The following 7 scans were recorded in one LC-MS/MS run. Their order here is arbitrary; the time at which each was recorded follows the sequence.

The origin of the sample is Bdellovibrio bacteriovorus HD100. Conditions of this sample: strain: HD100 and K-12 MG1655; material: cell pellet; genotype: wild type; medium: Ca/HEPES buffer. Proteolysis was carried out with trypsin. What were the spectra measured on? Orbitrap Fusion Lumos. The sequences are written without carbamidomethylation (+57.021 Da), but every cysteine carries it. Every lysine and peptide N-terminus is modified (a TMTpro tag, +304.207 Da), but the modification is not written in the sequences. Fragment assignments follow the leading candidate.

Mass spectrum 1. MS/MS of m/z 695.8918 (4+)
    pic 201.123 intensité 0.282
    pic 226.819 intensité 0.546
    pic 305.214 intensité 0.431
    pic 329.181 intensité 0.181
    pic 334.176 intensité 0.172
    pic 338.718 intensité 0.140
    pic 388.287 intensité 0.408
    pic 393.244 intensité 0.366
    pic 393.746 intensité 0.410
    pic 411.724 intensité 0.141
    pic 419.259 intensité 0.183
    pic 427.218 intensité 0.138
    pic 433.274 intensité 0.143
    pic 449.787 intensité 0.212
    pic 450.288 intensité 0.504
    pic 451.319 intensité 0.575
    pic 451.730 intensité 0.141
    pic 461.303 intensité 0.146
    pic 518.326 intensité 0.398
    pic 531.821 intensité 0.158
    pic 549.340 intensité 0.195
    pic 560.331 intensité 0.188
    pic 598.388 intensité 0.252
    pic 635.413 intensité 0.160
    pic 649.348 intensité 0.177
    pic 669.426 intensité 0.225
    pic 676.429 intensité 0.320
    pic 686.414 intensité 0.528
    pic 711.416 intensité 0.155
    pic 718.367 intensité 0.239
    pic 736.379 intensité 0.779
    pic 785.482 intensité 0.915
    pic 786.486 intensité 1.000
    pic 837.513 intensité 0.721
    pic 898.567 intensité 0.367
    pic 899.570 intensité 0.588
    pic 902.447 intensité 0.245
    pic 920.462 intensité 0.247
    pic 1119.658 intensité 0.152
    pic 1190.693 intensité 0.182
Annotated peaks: 451.319 y1 +K; 598.388 y2 +F; 669.426 y3 +A; 837.513 y5 +PA; 419.259 y5^2; 635.413 y6^2 +K; 433.274 b1 +Q; 649.348 b3 +ES; 736.379 b4 +S; 920.462 b6 +PS; 718.367 b4-H2O; 902.447 b6-H2O; 427.218 int(PSLE); 711.416 int(FMK); 305.214 whole tag
Leading candidate: QESSPSLEAFMKPAAFK (prob. 99%)
Eluted at 81.9 min

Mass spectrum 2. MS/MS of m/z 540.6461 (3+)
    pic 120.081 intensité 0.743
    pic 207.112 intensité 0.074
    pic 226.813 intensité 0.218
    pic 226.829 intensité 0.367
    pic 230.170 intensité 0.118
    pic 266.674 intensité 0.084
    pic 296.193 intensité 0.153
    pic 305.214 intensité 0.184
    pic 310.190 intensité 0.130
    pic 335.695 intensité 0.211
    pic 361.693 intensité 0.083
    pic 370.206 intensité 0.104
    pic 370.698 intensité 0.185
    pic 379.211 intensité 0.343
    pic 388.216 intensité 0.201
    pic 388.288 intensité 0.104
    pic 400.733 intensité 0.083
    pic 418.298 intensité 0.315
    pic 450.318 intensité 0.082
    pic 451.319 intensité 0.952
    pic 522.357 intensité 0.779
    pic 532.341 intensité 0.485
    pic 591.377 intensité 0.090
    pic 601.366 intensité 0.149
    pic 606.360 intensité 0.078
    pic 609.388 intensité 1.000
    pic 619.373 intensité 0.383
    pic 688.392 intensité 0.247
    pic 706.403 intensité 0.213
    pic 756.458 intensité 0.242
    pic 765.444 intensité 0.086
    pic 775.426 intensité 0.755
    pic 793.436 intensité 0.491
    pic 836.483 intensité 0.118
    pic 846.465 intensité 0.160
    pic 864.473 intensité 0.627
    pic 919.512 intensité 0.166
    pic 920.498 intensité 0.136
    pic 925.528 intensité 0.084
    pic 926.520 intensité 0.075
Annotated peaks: 451.319 y1 +K; 522.357 y2 +A; 609.388 y3 +S; 756.458 y4 +F; 418.298 b1 +L; 532.341 b2 +N; 619.373 b3 +S; 706.403 b4 +S; 793.436 b5 +S; 864.473 b6 +A; 296.193 y3-H2O^2; 601.366 b3-H2O; 688.392 b4-H2O; 775.426 b5-H2O; 846.465 b6-H2O; 591.377 a3; 765.444 a5; 836.483 a6; 120.081 immonium F; 305.214 whole tag
Leading candidate: LNSSSAFSAK (prob. 99%)
Eluted at 57.4 min

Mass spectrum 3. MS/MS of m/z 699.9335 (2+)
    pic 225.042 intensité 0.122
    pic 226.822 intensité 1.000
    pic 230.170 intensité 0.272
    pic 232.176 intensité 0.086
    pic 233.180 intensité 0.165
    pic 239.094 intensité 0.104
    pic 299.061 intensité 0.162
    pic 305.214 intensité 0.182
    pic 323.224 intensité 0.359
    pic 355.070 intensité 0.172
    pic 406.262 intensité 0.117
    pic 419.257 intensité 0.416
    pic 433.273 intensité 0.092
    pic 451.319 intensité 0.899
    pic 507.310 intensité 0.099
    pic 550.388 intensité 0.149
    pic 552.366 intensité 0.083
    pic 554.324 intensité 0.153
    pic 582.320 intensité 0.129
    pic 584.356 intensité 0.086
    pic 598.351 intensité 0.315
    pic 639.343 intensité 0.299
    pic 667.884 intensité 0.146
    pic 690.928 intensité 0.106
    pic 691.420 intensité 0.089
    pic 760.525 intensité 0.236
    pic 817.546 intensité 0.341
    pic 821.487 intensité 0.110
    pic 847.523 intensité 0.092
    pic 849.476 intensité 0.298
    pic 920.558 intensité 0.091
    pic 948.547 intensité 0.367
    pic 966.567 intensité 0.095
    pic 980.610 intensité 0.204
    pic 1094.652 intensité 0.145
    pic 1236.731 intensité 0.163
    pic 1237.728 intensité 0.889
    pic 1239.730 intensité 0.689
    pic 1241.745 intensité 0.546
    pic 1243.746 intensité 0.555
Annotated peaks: 451.319 y1 +K; 550.388 y2 +V; 760.525 y4 +PL; 817.546 y5 +G; 980.610 y6 +Y; 419.257 b1 +N; 582.320 b2 +Y; 639.343 b3 +G; 849.476 b5 +PL; 948.547 b6 +V; 554.324 a2; 821.487 a5; 920.558 a6; 690.928 parent-H2O^2; 691.420 parent-NH3^2; 305.214 whole tag
Leading candidate: NYGPLVK (prob. 99%)
Eluted at 60.2 min

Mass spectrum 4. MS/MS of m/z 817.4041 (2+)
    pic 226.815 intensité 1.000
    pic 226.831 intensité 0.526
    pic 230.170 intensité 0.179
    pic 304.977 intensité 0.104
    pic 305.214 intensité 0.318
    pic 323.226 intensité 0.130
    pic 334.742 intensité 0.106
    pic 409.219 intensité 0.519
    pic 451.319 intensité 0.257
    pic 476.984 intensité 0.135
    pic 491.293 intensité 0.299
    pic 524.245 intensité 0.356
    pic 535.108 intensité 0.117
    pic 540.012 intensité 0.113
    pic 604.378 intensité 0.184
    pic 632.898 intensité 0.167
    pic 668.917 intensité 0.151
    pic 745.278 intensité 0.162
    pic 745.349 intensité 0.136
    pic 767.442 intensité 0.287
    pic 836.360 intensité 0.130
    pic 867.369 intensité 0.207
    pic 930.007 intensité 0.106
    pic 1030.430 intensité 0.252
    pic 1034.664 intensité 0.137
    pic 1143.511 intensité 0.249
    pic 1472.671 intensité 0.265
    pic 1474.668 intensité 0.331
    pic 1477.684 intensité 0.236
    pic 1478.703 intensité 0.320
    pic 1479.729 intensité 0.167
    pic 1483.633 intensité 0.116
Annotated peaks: 409.219 y3 +FSR; 524.245 y4 +D; 867.369 y7 +PMD; 1030.430 y8 +Y; 1143.511 y9 +L; 491.293 b1 +W; 604.378 b2 +L; 767.442 b3 +Y; 305.214 whole tag
Leading candidate: WLYPMDDFSR (prob. 99%)
Eluted at 84.9 min

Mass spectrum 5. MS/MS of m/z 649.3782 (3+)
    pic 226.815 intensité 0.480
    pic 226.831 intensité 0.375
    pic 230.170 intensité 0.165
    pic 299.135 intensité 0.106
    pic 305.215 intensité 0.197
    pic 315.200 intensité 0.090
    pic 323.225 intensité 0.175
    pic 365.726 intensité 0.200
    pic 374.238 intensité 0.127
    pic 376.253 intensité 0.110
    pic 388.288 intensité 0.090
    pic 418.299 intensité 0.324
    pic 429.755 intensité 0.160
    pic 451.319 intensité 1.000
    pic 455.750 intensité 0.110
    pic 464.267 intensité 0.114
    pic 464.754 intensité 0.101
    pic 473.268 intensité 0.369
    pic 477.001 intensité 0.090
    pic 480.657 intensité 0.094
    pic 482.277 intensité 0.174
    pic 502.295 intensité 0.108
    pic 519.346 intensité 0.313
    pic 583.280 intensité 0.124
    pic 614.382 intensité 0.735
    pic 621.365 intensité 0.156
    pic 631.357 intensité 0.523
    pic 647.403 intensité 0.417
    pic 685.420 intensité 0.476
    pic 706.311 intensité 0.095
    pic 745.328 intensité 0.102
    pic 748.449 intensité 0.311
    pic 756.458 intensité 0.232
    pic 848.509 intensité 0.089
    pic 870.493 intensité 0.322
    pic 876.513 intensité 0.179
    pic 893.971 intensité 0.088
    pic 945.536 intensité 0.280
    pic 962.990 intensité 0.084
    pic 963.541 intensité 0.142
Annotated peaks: 451.319 y1 +K; 614.382 y2 +Y; 685.420 y3 +A; 756.458 y4 +A; 870.493 y5 +N; 418.299 b1 +L; 519.346 b2 +T; 647.403 b3 +Q; 748.449 b4 +T; 876.513 b5 +Q; 963.541 b6 +S; 945.536 b6-H2O; 848.509 a5; 305.215 whole tag
Leading candidate: LTQTQSLNAAYK (prob. 99%)
Eluted at 59.6 min

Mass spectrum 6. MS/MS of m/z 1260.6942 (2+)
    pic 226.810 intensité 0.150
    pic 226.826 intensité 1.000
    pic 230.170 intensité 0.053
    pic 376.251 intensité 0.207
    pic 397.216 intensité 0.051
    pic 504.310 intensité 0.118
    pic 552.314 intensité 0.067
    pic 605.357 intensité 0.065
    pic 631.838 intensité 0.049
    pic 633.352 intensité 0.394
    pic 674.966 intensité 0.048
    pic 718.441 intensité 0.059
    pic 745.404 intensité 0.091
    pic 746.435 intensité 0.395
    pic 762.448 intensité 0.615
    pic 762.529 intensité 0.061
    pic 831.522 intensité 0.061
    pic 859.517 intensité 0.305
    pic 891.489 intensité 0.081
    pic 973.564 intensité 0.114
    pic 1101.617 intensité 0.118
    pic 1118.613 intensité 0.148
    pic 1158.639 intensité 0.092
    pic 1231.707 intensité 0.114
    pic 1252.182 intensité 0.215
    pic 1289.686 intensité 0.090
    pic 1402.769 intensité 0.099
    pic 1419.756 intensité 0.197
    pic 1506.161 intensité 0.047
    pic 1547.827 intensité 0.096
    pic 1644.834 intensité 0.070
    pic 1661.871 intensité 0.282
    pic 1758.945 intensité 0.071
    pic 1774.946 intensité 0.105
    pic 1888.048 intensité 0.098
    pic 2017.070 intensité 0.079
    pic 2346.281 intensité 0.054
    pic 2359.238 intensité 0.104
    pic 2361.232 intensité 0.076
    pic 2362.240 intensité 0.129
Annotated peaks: 552.314 y4; 762.448 y6 +PL; 891.489 y7 +E; 1118.613 y9 +NI; 1231.707 y10 +L; 1419.756 y12 +GM; 1547.827 y13 +Q; 1661.871 y14 +N; 1774.946 y15 +I; 1888.048 y16 +L; 2017.070 y17 +E; 376.251 b1 +A; 504.310 b2 +Q; 633.352 b3 +E; 746.435 b4 +L; 859.517 b5 +I; 973.564 b6 +N; 1101.617 b7 +Q; 1158.639 b8 +G; 1289.686 b9 +M; 1402.769 b10 +L; 1758.945 b13 +NIE; 2346.281 b18; 1644.834 y14-NH3; 605.357 a3; 718.441 a4; 831.522 a5; 1252.182 parent-NH3^2
Leading candidate: AQELINQGMLNIEPLTYIR (prob. 99%)
Eluted at 90.2 min

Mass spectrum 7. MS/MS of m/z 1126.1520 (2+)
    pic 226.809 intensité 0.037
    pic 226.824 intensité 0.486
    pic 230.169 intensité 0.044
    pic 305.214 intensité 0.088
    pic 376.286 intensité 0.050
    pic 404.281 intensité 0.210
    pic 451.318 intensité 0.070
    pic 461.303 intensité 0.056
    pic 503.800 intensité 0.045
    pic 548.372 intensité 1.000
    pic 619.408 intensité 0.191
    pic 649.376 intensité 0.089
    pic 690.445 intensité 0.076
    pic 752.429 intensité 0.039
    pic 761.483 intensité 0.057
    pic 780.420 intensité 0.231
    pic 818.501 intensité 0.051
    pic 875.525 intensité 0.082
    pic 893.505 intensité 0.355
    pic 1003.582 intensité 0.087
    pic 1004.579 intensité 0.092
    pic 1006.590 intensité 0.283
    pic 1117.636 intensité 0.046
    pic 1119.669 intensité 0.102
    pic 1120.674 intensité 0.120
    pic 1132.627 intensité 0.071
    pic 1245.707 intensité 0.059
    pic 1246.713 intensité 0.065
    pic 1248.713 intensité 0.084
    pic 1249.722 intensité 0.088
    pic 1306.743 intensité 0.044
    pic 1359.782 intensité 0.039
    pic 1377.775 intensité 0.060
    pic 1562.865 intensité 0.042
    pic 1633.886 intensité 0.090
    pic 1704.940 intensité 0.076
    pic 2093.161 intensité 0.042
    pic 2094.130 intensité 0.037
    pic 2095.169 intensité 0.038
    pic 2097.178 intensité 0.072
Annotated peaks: 451.318 y1 +K; 548.372 y2 +P; 619.408 y3 +A; 690.445 y4 +A; 761.483 y5 +A; 818.501 y6 +G; 875.525 y7 +G; 1003.582 y9 +GA; 1132.627 y10 +E; 1245.707 y11 +L; 404.281 b1 +V; 461.303 b2 +G; 649.376 b4 +ST; 780.420 b5 +M; 893.505 b6 +I; 1006.590 b7 +I; 1119.669 b8 +L; 1248.713 b9 +E; 376.286 a1; 752.429 a5; 1117.636 parent-NH3^2; 305.214 whole tag; 1004.579 y9+i; 1120.674 b8+i; 1246.713 y11+i; 1249.722 b9+i
Leading candidate: VGSTMIILEGAGGAAAPK (prob. 99%)
Eluted at 81.4 min